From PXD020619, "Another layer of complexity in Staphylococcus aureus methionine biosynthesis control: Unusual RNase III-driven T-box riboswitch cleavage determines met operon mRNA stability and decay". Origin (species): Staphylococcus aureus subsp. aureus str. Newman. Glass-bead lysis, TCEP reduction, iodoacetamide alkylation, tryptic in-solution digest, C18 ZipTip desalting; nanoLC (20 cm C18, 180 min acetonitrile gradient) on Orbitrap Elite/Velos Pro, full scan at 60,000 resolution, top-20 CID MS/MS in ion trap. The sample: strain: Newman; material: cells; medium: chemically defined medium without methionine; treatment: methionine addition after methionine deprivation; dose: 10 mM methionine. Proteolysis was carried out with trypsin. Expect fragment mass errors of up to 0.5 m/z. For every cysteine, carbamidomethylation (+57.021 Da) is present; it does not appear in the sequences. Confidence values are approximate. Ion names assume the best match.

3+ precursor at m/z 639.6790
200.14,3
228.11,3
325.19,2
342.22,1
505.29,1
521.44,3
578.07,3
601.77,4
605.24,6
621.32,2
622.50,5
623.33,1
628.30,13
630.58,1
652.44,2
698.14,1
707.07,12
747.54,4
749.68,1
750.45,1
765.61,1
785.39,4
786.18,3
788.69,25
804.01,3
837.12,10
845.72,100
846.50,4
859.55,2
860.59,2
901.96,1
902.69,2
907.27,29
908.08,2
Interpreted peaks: 578.07 y9^2, 707.07 y11^2 +EE, 788.69 y12^2 +Y, 845.72 y13^2 +N, 601.77 y14^3 +L, 228.11 b2 +NL, 747.54 y6-H2O, 200.14 a2
Best match: NLNYEEIYILNHILR, 0.99
Mods: none
Formula: C88H137N23O25
Monoisotopic mass: 1916.0156 Da
Backbone bonds with an ion: 5 of 14
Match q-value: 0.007
Neutral mass: 1916.015 Da
Order not shown by the fragments: I7-R15